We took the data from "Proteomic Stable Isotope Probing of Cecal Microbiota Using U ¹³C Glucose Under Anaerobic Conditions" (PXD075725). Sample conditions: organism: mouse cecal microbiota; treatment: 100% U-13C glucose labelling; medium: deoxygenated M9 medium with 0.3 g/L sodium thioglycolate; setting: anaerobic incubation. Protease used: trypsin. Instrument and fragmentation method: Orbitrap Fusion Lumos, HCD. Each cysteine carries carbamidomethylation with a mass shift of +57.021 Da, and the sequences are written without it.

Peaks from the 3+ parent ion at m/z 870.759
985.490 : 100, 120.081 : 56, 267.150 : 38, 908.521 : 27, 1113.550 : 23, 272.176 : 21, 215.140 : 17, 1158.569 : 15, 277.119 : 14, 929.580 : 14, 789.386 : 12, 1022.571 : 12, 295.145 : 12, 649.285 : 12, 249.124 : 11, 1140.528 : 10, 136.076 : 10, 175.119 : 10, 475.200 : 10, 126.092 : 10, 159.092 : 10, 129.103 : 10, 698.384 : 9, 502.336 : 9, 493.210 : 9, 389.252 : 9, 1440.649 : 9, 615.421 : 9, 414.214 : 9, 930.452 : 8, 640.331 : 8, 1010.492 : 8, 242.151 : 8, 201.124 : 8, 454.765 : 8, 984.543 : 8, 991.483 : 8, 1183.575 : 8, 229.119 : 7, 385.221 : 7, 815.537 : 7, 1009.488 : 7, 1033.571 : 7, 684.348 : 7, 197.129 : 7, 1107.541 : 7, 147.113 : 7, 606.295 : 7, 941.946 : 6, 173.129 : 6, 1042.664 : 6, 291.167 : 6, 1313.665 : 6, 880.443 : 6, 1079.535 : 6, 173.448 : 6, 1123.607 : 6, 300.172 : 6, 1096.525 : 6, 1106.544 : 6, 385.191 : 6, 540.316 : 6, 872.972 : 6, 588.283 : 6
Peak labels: 120.08 is F immonium; 129.10 is y1-H2O+; 147.11 is y1+; 267.15 is a2+; 295.15 is b2+; 385.22 is y3+; 454.77 is y8++; 698.38 is y6+; 908.52 is y8+; 930.45 is y16++; 1022.57 is y9+; 1079.54 is y19++; 1113.55 is b10+; 1123.61 is y10+; 1158.57 is y21++
Sequence: FFGTNALSQFMDQTNPLAEITHK
Match probability: 90%
Competing matches: none
Modified residues: none
Calculated monoisotopic mass: 2609.2584 Da
Bonds covered: 10 of 22
Observed mass: 2609.255 Da
Termini: one end was not made by the enzyme
Stretches of unproven order: G3-T4, N5-L7, S8-F10, M11-Q13, P16-L17, A18-I20, T21-H22